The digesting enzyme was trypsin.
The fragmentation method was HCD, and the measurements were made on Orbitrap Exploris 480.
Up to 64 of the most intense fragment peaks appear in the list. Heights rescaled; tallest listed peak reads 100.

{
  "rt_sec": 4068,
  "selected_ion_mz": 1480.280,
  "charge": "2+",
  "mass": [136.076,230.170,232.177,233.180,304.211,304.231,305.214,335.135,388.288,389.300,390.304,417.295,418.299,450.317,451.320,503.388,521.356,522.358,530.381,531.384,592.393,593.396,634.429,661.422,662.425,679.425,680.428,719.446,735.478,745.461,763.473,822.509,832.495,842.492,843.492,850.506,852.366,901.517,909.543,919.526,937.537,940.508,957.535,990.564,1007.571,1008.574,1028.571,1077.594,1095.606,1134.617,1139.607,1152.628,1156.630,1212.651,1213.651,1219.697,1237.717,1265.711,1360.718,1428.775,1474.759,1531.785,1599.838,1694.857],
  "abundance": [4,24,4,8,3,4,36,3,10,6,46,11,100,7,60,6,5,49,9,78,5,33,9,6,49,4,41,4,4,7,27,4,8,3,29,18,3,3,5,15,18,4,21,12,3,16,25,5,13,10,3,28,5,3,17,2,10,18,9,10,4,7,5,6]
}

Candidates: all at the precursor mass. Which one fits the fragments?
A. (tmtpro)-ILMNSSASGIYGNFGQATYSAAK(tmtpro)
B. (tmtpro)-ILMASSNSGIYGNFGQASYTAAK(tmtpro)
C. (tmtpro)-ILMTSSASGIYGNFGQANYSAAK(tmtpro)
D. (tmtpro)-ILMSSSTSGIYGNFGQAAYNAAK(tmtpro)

The answer is C.

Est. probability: 0.99
Assigned peaks:
136.08: imm Y
305.21: intact tag
335.14: internal YGN
390.30: a1
418.30: b1
451.32: y1
503.39: a2
522.36: y2
531.38: b2
593.40: y3
634.43: a3
662.43: b3
680.43: y4
735.48: a4
745.46: b4-H2O
763.47: b4
822.51: a5
832.50: b5-H2O
843.49: y5
850.51: b5
909.54: a6
919.53: b6-H2O
937.54: b6
940.51: y6-NH3
957.54: y6
990.56: b7-H2O
1008.57: b7
1028.57: y7
1077.59: b8-H2O
1095.61: b8
1134.62: b9-H2O
1139.61: y8-NH3
1152.63: b9
1156.63: y8
1213.65: y9
1237.72: a10
1265.71: b10
1360.72: y10
1428.78: b11
1474.76: y11
1531.79: y12
1599.84: b13
1694.86: y13